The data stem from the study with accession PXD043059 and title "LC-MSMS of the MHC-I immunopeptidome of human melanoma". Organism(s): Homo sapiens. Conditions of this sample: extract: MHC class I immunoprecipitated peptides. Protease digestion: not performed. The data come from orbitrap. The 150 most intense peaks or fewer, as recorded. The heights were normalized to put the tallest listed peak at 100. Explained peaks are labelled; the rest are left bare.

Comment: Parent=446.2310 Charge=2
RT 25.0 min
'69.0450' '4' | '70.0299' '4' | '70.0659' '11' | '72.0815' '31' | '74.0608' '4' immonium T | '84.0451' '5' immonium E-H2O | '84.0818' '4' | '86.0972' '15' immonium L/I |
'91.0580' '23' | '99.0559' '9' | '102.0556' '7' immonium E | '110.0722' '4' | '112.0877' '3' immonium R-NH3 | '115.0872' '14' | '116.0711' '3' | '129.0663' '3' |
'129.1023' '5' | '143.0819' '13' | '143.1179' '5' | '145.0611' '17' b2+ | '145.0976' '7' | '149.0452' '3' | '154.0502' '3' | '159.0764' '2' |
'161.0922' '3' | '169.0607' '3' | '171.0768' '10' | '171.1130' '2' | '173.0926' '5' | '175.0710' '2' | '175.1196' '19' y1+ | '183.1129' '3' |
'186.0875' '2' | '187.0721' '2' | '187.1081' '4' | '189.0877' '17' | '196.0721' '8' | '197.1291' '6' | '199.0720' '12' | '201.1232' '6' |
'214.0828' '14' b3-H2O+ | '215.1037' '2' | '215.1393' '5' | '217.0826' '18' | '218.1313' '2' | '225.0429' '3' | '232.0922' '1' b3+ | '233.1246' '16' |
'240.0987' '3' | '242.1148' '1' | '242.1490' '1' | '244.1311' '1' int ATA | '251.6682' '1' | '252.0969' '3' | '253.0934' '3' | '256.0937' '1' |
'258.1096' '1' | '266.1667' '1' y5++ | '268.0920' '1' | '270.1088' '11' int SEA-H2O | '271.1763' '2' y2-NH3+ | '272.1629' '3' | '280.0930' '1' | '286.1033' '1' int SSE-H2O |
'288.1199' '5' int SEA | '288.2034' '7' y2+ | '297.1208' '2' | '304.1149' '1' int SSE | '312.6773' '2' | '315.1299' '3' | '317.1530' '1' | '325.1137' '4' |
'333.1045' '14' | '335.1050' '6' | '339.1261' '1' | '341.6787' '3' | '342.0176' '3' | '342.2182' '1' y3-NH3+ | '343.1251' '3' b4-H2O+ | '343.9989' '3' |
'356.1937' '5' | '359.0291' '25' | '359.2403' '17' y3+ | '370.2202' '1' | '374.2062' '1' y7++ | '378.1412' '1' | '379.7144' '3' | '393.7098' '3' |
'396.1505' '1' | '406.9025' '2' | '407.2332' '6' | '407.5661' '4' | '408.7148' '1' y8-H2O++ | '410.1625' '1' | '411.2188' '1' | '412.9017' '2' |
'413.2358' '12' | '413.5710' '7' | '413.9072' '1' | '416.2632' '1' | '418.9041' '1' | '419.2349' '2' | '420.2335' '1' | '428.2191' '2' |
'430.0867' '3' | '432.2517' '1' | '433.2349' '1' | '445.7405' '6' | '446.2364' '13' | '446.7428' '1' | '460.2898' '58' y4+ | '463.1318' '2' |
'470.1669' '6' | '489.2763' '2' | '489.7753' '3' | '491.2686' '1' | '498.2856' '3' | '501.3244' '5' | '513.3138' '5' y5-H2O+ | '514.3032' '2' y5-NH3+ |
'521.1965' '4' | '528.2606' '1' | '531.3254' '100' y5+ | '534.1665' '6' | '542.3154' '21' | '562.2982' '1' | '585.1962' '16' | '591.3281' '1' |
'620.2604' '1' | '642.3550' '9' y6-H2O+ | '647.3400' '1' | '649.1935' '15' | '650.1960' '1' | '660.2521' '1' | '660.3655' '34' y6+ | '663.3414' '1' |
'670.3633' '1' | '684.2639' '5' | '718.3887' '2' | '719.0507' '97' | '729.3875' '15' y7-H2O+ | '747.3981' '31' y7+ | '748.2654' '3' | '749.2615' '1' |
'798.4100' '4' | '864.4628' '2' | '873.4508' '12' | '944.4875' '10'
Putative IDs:
- GSSEATALR - 0.99
Modifications: none; Bond coverage: 7 of 8; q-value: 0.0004; Protein: Probable E3 ubiquitin-protein ligase HERC1 (HERC1, Q15751); Residues: 647-655; Measured neutral mass: 890.447 Da; Order not shown by the fragments: G1-S2